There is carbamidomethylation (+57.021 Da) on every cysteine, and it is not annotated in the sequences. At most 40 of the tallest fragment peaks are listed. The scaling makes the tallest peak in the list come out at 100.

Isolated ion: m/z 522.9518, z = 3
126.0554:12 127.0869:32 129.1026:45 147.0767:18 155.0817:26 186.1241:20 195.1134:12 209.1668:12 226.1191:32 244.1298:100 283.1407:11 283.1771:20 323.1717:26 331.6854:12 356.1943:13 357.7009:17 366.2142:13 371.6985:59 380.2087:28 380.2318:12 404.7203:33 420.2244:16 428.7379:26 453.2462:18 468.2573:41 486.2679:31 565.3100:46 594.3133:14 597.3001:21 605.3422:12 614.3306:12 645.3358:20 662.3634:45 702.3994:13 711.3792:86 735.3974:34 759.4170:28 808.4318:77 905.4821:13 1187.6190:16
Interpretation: PPGQPKGPPSPPGQ[Deamidated]PK
Assignment confidence: very likely, 90%
Molecular formula: C71H111N19O21 | Theoretical neutral mass: 1565.8202 Da | Neutral mass: 1565.834 Da
Ions assigned: {"y7": 711.3792, "y8": 808.4318, "b8-NH3²⁺": 371.6985, "int PGQPKG": 565.3100, "b7": 662.3634, "y1-H2O": 129.1026, "y15²⁺": 735.3974, "y8²⁺": 404.7203, "int QP": 226.1191, "int PG-CO": 127.0869, "b8": 759.4170, "b8²⁺": 380.2087, "b7-NH3²⁺": 323.1717, "b9²⁺": 428.7379, "int PG": 155.0817, "int PKG": 283.1771, "b7-NH3": 645.3358, "int KG": 186.1241, "y9²⁺": 453.2462, "b9-NH3²⁺": 420.2244, "y12": 1187.6190, "y12²⁺": 594.3133, "y9": 905.4821, "y7²⁺": 356.1943, "int PKGP": 380.2318, "b7²⁺": 331.6854, "b2": 195.1134, "b6": 605.3422, "int PGQ": 283.1407}

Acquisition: Source species: Homo sapiens. Sample details: material: stimulated saliva; extract: LysC and trypsin digest; method: nano-LC C18 reversed phase, Q Exactive HF, top12 DDA HCD. The method of fragmentation was HCD.